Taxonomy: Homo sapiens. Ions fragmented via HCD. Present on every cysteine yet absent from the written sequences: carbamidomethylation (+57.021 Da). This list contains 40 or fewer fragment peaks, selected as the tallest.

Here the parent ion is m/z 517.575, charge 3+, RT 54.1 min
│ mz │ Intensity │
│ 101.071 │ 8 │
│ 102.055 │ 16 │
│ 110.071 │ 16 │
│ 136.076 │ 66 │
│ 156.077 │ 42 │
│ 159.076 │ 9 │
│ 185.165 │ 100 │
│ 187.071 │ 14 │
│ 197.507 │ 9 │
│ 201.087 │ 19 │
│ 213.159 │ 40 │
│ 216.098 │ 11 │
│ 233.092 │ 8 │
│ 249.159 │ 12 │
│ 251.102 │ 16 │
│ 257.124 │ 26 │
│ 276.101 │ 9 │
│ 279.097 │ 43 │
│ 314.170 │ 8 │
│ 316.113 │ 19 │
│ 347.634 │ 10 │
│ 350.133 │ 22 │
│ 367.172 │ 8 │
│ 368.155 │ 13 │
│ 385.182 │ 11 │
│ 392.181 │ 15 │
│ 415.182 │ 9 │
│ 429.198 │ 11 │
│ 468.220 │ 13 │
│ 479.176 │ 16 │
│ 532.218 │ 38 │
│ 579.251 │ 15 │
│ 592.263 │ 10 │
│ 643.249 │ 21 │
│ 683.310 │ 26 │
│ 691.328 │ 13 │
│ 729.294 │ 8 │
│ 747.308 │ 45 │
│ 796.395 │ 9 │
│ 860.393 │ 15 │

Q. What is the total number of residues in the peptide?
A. Residues: 13.

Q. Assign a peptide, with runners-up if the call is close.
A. VLYDAELSQM(+15.99)QTH
Estimated confidence: 0.99
Close rivals: n/a

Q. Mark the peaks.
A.
| m/z | ion |
|---|---|
| 185.165 | a2 |
| 136.076 | Y immonium |
| 747.308 | y6 |
| 279.097 | internal YD |
| 156.077 | y1 |
| 213.159 | b2 |
| 532.218 | y4 |
| 257.124 | y2 |
| 683.310 | y6-CH4SO |
| 350.133 | internal YDA |
| 643.249 | y5-NH3 |
| 316.113 | internal DAE |
| 201.087 | internal AE |
| 479.176 | internal YDAE |
| 110.071 | H immonium |
| 251.102 | internal YD-CO |
| 102.055 | E immonium |
| 579.251 | y10-H2O^2 |
| 860.393 | y7 |
| 392.181 | internal LYD |
| 187.071 | internal DA |
| 368.155 | y3-NH3 |
| 468.220 | y4-CH4SO |
| 691.328 | b6 |
| 385.182 | y3 |
| 429.198 | internal DAEL |
| 216.098 | internal SQ |
| 796.395 | y7-CH4SO |
| 159.076 | internal DA-CO |
| 276.101 | internal QM(+15.99) |
| 314.170 | internal AEL |
| 367.172 | y3-H2O |
| 101.071 | Q immonium |
| 729.294 | y6-H2O |

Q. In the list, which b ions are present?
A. b2 and b6.

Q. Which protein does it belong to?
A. Keratin, type II cytoskeletal 4 (KRT4, P19013), residues 274 to 286.

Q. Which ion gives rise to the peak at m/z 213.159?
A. The peak at m/z 213.159 is assigned to b2, which represents the first 2 residues (VL), charge 1+.

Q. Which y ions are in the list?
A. y1, y2, y3, y4, y6 and y7.